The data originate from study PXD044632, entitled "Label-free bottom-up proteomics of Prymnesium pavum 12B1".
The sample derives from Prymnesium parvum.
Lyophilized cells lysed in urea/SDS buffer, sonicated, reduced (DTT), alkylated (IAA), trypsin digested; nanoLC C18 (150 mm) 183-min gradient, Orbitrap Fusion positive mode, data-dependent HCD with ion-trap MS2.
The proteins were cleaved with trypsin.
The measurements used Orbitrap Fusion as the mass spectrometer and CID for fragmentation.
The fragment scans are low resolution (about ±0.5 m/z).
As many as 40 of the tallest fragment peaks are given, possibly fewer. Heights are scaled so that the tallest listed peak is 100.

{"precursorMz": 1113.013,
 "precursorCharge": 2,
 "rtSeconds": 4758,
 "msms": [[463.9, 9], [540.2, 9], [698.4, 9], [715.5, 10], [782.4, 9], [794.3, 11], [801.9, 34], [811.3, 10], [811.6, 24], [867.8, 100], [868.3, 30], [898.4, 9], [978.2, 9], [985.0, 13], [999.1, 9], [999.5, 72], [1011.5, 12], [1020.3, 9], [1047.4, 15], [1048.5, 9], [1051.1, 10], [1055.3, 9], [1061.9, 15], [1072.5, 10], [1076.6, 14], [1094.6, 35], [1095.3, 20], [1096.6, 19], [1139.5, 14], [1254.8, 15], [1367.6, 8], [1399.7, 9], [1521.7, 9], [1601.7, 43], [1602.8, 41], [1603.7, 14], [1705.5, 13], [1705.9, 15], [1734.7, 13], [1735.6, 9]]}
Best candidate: INPGQMSNEDQTKFDTLMR (strong)
Mods: none; Elemental formula: C92H149N27O33S2; Explained intensity: 18%; Cleavages seen: 6 of 18; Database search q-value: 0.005; From protein: DUF6815 domain-containing protein (AB1Y20_023403, A0AB34JDR4); Species: Prymnesium parvum; Order taken from the database: I1-N2, P3-E9, T12-K13, F14-D15, T16-R19
Explained peaks: y6 at 782.4 | y17^2 at 999.5 | y8 at 1011.5 | y9 at 1139.5 | y10 at 1254.8 | b15 at 1705.9